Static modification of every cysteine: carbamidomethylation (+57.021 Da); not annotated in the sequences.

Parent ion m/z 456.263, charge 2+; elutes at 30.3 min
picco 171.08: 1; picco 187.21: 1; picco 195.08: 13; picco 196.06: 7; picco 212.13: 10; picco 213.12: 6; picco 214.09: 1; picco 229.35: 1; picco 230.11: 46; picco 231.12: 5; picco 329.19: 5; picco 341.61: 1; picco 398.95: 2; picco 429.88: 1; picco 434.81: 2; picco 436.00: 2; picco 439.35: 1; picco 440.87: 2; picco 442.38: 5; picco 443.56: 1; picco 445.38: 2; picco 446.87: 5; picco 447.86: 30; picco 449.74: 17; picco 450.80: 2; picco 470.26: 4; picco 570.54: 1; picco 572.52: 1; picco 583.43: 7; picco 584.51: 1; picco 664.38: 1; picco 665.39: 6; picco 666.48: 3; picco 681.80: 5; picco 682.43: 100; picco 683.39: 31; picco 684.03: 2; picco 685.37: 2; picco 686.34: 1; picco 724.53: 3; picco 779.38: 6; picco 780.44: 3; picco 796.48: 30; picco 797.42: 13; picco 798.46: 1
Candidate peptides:
  LLNELVNP (firm)
PTMs: none
Molecular formula: C41H70N10O13
Matched intensity: 67%
Cleavages seen: 4 of 7
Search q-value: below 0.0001
Source protein: Exopolyphosphatase (B2M23_20365, A0AAC9QYN0)
Protein positions: 296-303
Measured neutral mass: 910.511 Da
Fragment annotation: y2 at 230.11, y3 at 329.19, b4 at 470.26, b5 at 583.43, b6 at 682.43, b7 at 796.48, y2-H2O at 212.13, b6-NH3 at 665.39, b7-NH3 at 779.38, b5 isotope at 584.51, b6-NH3 isotope at 666.48, b6 isotope at 683.39, b7 isotope at 797.42

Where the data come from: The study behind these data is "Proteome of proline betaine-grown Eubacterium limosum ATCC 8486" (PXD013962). The sample under study is from Eubacterium limosum. Enzyme used for proteolysis: trypsin. For these measurements the instrument was Orbitrap Fusion. Expect fragment mass errors of up to 0.5 m/z.